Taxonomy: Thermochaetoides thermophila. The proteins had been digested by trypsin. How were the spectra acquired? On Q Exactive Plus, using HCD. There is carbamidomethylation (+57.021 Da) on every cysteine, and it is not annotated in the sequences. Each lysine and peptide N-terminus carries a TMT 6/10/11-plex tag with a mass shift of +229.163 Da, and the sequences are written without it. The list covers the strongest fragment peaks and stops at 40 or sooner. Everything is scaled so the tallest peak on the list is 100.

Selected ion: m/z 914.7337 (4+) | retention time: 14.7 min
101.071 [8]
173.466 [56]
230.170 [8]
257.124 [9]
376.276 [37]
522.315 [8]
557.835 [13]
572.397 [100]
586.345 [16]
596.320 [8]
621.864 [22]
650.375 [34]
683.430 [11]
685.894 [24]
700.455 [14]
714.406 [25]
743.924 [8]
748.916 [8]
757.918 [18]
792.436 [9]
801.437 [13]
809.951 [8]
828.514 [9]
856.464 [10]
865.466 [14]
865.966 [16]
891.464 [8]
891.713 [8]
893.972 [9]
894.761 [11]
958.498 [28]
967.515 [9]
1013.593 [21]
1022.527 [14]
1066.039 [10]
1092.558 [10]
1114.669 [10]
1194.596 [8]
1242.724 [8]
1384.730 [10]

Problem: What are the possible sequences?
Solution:
#1 KAEGAGAAGAGAGSSQGEQSAANGAQGQQQPVK (confidence 0.99)

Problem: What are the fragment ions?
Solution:
101.071  imm Q
230.170  tag ion
257.124  internal QQ
376.276  y1+
522.315  b7++
557.835  b8++
572.397  y3+
586.345  b9++
621.864  b10++
650.375  b11++
683.430  y4-NH3+
685.894  b12++
700.455  y4+
714.406  b13++
748.916  b14-H2O++
757.918  b14++
792.436  b15-H2O++
801.437  b15++
828.514  y5+
856.464  b16-H2O++
865.466  b16++
865.966  b16++ 13C
893.972  b17++
958.498  b18++
1013.593  y7+
1022.527  b19++
1066.039  b20++
1092.558  b21-H2O++
1114.669  b8+
1242.724  b10+